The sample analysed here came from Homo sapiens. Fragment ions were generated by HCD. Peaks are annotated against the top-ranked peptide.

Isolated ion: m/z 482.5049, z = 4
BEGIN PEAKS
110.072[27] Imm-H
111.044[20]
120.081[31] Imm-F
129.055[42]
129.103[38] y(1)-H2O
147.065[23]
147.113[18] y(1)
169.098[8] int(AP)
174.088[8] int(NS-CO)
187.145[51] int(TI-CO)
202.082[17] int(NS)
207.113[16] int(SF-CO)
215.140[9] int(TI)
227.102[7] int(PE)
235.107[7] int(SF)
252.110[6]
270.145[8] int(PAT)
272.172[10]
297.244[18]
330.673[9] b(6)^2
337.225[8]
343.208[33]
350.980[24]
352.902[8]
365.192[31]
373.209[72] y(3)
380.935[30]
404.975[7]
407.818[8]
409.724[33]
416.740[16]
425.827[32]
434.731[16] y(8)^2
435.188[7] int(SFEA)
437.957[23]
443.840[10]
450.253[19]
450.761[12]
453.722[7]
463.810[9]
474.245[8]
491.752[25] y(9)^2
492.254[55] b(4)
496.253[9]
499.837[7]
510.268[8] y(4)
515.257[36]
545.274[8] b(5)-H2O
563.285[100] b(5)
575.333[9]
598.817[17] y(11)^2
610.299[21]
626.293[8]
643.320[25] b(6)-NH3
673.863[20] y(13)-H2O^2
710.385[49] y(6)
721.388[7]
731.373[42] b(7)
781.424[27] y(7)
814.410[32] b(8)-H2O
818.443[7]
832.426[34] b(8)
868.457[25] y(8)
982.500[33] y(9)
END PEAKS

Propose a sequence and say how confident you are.
KSFEAPATINSASLHPEK, confident

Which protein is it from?
Serine-threonine kinase receptor-associated protein (STRAP, Q9Y3F4), residues 218 to 235.